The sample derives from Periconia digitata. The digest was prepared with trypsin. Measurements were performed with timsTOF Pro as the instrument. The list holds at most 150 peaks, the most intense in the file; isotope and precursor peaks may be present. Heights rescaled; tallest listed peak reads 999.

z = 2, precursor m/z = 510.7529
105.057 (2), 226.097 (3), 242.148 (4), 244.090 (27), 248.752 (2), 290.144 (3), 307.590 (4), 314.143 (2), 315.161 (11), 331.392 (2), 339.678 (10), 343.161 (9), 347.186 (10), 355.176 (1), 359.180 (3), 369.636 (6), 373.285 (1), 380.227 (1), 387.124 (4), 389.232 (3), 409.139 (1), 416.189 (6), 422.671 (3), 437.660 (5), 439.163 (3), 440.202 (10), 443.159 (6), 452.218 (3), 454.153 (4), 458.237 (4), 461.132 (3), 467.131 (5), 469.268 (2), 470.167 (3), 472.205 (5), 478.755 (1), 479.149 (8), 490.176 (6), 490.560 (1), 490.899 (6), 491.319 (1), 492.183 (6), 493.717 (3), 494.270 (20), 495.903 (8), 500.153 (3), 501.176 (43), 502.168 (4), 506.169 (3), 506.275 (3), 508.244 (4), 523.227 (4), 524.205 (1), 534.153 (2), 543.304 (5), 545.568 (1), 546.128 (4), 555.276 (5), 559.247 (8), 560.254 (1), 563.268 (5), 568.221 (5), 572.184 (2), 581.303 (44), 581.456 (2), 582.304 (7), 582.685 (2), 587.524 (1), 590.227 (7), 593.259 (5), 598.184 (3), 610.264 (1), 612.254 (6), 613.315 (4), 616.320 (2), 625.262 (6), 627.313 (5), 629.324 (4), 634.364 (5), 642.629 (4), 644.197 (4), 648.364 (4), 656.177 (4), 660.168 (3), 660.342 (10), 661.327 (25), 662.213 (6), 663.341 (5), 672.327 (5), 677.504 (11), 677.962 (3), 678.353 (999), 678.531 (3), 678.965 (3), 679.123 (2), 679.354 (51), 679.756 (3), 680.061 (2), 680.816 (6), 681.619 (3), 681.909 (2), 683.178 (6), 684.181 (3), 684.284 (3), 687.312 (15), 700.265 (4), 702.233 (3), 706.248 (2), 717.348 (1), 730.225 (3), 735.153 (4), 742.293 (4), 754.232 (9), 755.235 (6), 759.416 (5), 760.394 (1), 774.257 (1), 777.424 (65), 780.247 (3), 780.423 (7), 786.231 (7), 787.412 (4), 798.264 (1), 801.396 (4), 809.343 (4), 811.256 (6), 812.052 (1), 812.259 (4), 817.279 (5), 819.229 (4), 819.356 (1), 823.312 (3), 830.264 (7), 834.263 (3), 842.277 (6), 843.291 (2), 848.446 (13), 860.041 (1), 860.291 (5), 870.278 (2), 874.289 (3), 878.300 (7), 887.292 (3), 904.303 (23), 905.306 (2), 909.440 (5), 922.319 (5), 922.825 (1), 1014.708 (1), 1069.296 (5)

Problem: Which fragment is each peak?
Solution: 494.270 = y4, 581.303 = y5, 678.353 = y6, 339.678 = y6^2, 777.424 = y7, 848.446 = y8, 244.090 = b3, 343.161 = b4, 660.342 = y6-H2O, 661.327 = y6-NH3, 759.416 = y7-H2O, 760.394 = y7-NH3, 582.304 = y5 isotope

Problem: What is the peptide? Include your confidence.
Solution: DGAVPSFATR
Confidence: 99%
Other possibilities: n/a

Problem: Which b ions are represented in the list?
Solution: b3 and b4.

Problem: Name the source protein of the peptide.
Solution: homogentisate 1,2-dioxygenase (PDIGIT_LOCUS1062, A0A9W4XK37), residues 23 to 32.